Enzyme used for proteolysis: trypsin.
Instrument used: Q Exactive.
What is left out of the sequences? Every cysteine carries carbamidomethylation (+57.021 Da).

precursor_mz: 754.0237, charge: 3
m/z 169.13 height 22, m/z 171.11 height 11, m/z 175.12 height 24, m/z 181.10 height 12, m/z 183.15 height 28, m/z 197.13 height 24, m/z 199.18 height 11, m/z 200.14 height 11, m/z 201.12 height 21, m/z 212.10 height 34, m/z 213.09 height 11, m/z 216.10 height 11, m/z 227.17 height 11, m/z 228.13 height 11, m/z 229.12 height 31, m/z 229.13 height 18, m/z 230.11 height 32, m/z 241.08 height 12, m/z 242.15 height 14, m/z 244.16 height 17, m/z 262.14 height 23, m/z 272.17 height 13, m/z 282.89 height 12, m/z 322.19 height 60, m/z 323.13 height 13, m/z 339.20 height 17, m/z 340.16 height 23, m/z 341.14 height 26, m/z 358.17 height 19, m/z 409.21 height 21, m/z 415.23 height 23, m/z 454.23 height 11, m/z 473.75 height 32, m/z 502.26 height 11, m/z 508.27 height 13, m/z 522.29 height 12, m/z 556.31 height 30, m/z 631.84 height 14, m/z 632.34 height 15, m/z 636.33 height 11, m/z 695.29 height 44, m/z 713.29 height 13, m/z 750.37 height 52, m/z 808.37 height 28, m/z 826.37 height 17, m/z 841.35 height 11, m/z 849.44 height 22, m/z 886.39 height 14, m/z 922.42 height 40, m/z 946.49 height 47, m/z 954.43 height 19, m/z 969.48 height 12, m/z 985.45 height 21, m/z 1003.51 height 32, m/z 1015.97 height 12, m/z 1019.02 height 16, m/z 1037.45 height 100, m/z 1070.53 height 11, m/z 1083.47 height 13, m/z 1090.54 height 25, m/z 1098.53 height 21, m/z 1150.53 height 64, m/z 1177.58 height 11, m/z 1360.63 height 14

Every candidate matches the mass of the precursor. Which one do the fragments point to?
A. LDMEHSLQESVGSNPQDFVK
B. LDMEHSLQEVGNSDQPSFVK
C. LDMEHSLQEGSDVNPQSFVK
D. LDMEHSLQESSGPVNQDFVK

Answer: D (LDMEHSLQESSGPVNQDFVK).

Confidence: secure, 99%
Assignments: 197.13 y3(2+) | 508.27 y4 | 636.33 y5 | 750.37 y6 | 849.44 y7 | 946.49 y8 | 473.75 y8(2+) | 1003.51 y9 | 502.26 y9(2+) | 1090.54 y10 | 1177.58 y11 | 229.12 b2 | 713.29 b6 | 826.37 b7 | 954.43 b8 | 1083.47 b9 | 808.37 b7-H2O | 201.12 a2